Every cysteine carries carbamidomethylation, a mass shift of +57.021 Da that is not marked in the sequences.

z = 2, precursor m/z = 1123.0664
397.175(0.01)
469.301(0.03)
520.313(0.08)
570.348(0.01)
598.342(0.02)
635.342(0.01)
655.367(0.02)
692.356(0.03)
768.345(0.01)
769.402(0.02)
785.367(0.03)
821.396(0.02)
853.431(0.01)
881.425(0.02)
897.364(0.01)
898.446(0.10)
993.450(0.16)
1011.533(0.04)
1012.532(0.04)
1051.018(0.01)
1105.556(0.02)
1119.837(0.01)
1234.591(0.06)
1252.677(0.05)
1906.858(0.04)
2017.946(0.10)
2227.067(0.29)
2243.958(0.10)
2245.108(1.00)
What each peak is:
2245.108 parent
993.450 y9
898.446 b8
520.313 y4
1234.591 y11
1252.677 b11
1012.532 b9 isotope
1011.533 b9
469.301 b4
692.356 y6
821.396 y7
769.402 b7
598.342 b5
881.425 b8-NH3
655.367 b6
635.342 y5
570.348 a5
Interpretation: IIIEEGNEILQGDEGDPYLK, probability 99%
Formula: C99H157N23O36
Calculated mass: 2244.1162 Da
Precursor error: +0.9 ppm
Neutral mass: 2244.118 Da
Stretches of unproven order: I1-E4, L10-Q11, G12-D13, P17-K20

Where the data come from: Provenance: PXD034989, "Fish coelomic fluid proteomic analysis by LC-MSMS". Proteins were subjected to digestion with trypsin. Data acquired on timsTOF Pro.